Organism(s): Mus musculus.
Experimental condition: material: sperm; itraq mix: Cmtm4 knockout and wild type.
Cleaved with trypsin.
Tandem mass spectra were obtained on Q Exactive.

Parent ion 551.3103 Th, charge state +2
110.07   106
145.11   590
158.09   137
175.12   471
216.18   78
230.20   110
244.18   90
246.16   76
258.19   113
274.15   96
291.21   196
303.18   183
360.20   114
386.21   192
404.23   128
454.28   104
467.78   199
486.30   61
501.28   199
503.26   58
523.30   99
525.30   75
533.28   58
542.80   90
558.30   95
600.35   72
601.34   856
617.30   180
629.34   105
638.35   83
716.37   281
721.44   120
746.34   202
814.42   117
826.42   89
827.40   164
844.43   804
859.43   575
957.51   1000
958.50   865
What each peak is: y1 175.12, y6 601.34, y7 716.37, y8 844.43, b1 258.19, b3 501.28, b4 558.30, b5 629.34, b7 814.42, y1-NH3 158.09, y8-NH3 827.40, a1 230.20, precursor-NH3++ 542.80, whole tag 145.11
Peptide candidates:
  [iTRAQ4plex]-IQN[Deamidated]GAQGIR (0.99)
Modifications: an iTRAQ 4-plex tag on the N-terminus and deamidation on N3; Monoisotopic mass: 1100.6060 Da; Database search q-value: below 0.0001; Species: Mus musculus; Measured neutral mass: 1100.606 Da; Order not fixed by the main ion series: Q6-G7